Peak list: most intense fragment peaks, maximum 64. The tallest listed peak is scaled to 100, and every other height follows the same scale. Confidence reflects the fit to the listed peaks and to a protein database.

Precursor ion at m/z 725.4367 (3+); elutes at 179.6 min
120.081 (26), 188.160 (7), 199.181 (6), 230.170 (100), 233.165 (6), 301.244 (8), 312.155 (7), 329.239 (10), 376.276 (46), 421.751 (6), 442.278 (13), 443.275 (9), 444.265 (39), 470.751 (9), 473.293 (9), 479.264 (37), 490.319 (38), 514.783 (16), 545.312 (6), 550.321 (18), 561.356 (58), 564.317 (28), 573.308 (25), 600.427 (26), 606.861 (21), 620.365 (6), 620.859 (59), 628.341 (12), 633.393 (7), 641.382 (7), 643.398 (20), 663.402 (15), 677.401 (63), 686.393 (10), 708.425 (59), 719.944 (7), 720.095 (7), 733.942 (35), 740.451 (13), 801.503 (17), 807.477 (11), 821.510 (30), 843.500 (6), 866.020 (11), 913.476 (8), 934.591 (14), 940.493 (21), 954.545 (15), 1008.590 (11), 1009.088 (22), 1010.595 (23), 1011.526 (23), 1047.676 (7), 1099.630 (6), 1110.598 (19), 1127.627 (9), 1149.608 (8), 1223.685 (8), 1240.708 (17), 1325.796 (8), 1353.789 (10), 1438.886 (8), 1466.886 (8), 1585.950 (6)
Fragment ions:
376.276,y1+
490.319,y2+
561.356,y3+
708.425,y4+
821.510,y5+
934.591,y6+
1047.676,y7+
801.503,y12++
866.020,y13++
329.239,b1+
444.265,b2+
573.308,b3+
686.393,b4+
421.751,b5++
479.264,b6++
514.783,b7++
1127.627,b8+
564.317,b8++
1240.708,b9+
620.859,b9++
1353.789,b10+
677.401,b10++
1466.886,b11+
733.942,b11++
807.477,b12++
473.293,y2-NH3+
940.493,b6-NH3+
470.751,b6-NH3++
1011.526,b7-NH3+
1110.598,b8-NH3+
1223.685,b9-NH3+
301.244,a1+
545.312,a3+
1099.630,a8+
1325.796,a10+
1438.886,a11+
120.081,F immonium
230.170,tag ion
First choice: [+229.1629]-VDELRDAVLLLFANK[+229.1629] (confidence 0.99)
Formula: C94[13C]8H170N22[15N]2O27
Calculated mass: 2173.2876 Da
Mass error: +0.3 ppm
Backbone bonds with an ion: 14 of 14
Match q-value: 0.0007
Source protein: ADP-ribosylation factor 4 (ARF4, P18085)
Location: 113-127
Species: Homo sapiens
Measured neutral mass: 2173.288 Da

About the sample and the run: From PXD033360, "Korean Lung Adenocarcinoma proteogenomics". The sample was taken from Homo sapiens. Experimental condition: material: lung tissue; clinical group: never-smoker lung adenocarcinoma without EGFR or ALK alteration; extract: tryptic peptides, high-pH reversed-phase fraction, global proteome; fraction: 6. Enzyme: trypsin. Instrument: Q Exactive (fragmentation by HCD).